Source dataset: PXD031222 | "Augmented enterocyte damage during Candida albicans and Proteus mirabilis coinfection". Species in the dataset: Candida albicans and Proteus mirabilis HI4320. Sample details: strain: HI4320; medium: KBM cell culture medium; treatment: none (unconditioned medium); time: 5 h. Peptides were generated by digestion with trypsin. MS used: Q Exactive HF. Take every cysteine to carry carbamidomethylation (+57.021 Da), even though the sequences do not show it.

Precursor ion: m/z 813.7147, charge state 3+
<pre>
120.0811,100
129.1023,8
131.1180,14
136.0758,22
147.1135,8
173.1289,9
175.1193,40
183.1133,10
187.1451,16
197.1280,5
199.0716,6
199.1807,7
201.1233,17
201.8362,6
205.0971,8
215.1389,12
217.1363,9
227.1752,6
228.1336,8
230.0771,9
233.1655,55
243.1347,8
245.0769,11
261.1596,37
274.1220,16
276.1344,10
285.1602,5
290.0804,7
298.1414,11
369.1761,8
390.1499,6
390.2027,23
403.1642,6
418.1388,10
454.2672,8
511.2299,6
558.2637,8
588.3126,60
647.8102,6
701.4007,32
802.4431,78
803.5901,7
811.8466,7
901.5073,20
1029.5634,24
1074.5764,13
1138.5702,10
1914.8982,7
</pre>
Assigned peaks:
y1 +R 175.1193
y5 588.3126
y6 +I 701.4007
y7 +T 802.4431
y8 +V 901.5073
y10 +GA 1029.5634
b2 +LC 274.1220
b3 +E 403.1642
VT-CO internal 173.1289
VT-H2O internal 183.1133
TL-CO internal 187.1451
TL-H2O internal 197.1280
VT internal 201.1233
FG internal 205.0971
TL internal 215.1389
LN internal 228.1336
ND internal 230.0771
IE internal 243.1347
DE internal 245.0769
FGA internal 276.1344
CE internal 290.0804
CEGA internal 418.1388
imm F 120.0811
Ranking:
1. LCEGACTLNDEFGAVTIGNIER, probability 0.90
Mods: only the fixed ones
Formula: C101H163N29O37S2
Monoisotopic mass: 2438.1206 Da
Precursor error: +0.7 ppm
Explained intensity: 63%
Bond coverage: 8 of 21
Protein match: Glutamate synthase [NADPH] small chain (gltD, B4EXM6)
Taxon: Proteus mirabilis